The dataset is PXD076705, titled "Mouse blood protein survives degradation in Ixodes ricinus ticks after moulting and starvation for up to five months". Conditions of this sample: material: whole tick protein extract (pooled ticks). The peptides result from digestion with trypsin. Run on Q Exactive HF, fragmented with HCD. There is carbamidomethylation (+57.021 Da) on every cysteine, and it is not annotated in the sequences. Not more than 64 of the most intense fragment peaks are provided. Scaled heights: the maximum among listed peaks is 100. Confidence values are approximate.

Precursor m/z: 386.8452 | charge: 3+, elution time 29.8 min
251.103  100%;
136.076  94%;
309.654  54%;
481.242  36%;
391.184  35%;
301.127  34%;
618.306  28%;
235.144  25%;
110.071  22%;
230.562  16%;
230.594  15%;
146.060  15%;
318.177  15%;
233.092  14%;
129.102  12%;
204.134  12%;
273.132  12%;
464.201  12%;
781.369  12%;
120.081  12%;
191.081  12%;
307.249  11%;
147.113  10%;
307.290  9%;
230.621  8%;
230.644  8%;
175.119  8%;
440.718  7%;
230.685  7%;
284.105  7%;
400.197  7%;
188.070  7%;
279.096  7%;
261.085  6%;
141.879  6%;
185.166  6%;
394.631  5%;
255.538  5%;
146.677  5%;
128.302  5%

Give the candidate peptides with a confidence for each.
DYVYHYNGK - 0.99

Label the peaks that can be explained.
251.103 (a(2)), 136.076 (imm. Y), 309.654 (y(5)^2), 481.242 (y(4)), 391.184 (y(6)^2), 301.127 (internal YH), 618.306 (y(5)), 110.071 (imm. H), 318.177 (y(3)), 129.102 (y(1)-H2O), 204.134 (y(2)), 273.132 (internal YH-CO), 781.369 (y(6)), 147.113 (y(1)), 440.718 (y(7)^2), 400.197 (internal VYH), 279.096 (b(2)), 261.085 (b(2)-H2O)

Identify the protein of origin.
Putative vitellogenin (A0A6B0VFW3), residues 23 to 31 (other genes whose proteins hold it: 7).

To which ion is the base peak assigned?
The peak at m/z 251.103 comes from a(2), that is, the first 2 residues (DY), charge 1+, minus CO.

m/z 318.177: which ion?
Peak at m/z 318.177, assigned y(3): the last 3 residues (NGK), charge 1+.